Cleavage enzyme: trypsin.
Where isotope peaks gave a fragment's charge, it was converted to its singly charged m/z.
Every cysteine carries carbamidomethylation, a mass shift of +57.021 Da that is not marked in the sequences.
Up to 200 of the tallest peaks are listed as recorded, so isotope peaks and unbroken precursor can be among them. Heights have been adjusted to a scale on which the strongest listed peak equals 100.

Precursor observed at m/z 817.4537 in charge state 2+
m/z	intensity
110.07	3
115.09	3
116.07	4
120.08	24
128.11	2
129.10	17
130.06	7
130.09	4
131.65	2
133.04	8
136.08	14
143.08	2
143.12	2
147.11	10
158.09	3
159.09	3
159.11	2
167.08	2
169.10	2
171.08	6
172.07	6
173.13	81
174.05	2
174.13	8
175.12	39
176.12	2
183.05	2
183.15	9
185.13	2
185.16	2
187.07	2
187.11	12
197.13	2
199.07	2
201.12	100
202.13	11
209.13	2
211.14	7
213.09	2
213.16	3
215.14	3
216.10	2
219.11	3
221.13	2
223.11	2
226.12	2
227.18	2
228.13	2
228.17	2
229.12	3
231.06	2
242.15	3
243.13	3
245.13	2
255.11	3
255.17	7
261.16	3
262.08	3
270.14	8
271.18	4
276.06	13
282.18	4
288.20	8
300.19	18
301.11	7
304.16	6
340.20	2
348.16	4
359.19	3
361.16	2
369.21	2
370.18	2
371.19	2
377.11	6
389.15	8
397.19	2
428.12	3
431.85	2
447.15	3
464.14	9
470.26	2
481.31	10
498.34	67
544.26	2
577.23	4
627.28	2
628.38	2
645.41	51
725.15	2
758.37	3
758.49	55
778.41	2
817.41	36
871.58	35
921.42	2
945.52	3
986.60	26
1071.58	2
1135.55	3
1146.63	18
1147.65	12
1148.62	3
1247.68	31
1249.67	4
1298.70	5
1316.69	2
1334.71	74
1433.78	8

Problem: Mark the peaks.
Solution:
120.08,imm(F)
133.04,imm(C(cam))
158.09,y_1-NH3
159.11,VS-CO internal
169.10,VS-H2O internal
173.13,a_2
174.13,a_2 isotope
175.12,y_1
176.12,y_1 isotope
183.15,PI-CO internal
185.16,LV-CO internal
187.11,VS internal
201.12,b_2
202.13,b_2 isotope
211.14,PI internal
213.16,LV internal
227.18,IL internal
229.12,DI internal
245.13,FP internal
261.16,LF internal
262.08,TC internal
271.18,y_2-NH3
276.06,CD internal
282.18,b_3-H2O
288.20,y_2
300.19,b_3
369.21,b_4-H2O
377.11,TCD internal
389.15,CDI internal
464.14,STCD internal
470.26,b_5-H2O
481.31,y_4-NH3
498.34,y_4
628.38,y_5-NH3
645.41,y_5
758.49,y_6
871.58,y_7
986.60,y_8
1146.63,y_9
1247.68,y_10
1334.71,y_11
1433.78,y_12

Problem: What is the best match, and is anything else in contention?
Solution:
1. SLVSTCDILFPILR	0.99